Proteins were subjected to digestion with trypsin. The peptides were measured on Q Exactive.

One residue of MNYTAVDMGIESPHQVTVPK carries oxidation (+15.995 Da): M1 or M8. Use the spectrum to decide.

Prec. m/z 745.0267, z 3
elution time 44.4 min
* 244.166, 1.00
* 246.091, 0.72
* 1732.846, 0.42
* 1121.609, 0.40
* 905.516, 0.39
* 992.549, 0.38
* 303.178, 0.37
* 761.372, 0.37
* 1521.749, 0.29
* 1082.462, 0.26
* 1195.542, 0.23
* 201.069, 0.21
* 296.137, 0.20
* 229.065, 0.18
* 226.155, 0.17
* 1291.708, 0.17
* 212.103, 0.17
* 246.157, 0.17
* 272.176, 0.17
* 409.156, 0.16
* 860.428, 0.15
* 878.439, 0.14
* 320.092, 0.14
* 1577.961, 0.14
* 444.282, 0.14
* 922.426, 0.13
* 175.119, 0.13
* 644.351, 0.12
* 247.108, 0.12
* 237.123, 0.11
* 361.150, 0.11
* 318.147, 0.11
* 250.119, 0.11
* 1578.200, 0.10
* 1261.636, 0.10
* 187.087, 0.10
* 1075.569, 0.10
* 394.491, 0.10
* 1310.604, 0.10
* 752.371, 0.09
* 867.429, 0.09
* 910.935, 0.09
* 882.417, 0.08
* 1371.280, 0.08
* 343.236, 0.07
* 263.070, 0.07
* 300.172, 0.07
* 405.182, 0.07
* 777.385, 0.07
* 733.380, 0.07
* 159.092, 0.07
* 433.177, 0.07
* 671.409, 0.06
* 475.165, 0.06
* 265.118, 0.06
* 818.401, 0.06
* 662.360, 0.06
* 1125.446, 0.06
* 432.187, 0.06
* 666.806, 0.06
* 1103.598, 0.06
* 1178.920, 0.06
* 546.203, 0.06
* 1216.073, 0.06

b2 at 246.091, b3 at 409.156 and y14++ at 777.385 can be explained by M8 but not by M1. The residue carrying it is M8: MNYTAVDM[Oxidation]GIESPHQVTVPK.

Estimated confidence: confident, 99%
Ions assigned:
244.166	y2
343.236	y3
444.282	y4
272.176	y5++
671.409	y6
905.516	y8
992.549	y9
1121.609	y10
1291.708	y12
777.385	y14++
246.091	b2
409.156	b3
226.155	y2-H2O
1103.598	y10-H2O
818.401	y15-NH3++
229.065	b2-NH3
318.147	int(M[Oxidation]GI)
320.092	int(DM[Oxidation]G)
433.177	int(AVDM[Oxidation])
662.360	int(PHQVTV)
Probably mixed in: LWDSPNPYADDVKDVDKEK, charge 3, m/z 745.36; its peaks: b2 300.172, y9 1075.569, y11 1261.636, y13 1521.749, y15 1732.846